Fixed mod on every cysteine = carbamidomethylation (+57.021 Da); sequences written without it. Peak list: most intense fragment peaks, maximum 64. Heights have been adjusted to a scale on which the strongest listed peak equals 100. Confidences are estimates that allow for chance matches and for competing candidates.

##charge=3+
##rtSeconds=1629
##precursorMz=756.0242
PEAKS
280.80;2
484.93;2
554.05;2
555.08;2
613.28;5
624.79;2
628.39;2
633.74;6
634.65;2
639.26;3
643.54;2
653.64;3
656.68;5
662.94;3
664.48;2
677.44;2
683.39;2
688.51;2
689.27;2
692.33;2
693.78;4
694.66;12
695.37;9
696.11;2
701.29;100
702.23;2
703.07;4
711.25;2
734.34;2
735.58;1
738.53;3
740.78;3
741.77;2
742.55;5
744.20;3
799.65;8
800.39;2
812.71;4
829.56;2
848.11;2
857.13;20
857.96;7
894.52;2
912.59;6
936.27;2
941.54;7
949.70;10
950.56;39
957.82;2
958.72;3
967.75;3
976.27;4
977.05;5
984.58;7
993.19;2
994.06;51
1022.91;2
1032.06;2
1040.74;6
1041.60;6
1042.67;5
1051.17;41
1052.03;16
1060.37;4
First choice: SVKEAKPVEKQEEDDWSDF (99%)
Theoretical neutral mass: 2265.0437 Da | Error: +3.1 ppm | Intensity explained: 41% | Source protein: Phage shock protein C (PspC) family protein (C8U37_106139, A0A2T5IMG1) | Residues the ladder does not order: S1-V2, K3-D14, S17-D18
Assignments: b18^3 701.29 | b18^2 1051.17 | b15^2 857.13 | b16^2 949.70 | b18-H2O^3 or b18-NH3^3 695.37 | b14^2 799.65 | y17^2 1040.74

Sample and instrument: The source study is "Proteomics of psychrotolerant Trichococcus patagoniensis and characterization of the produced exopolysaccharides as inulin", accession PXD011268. The sample was obtained from Trichococcus patagoniensis. Sample conditions: strain: DSM 18806T; material: cells; treatment: growth at 0 °C; extract: French press lysate, in-gel tryptic digest; fraction: gel slice d. Digestion was done with trypsin. Acquired on LTQ Orbitrap with CID. Fragment tolerance: 0.5 m/z.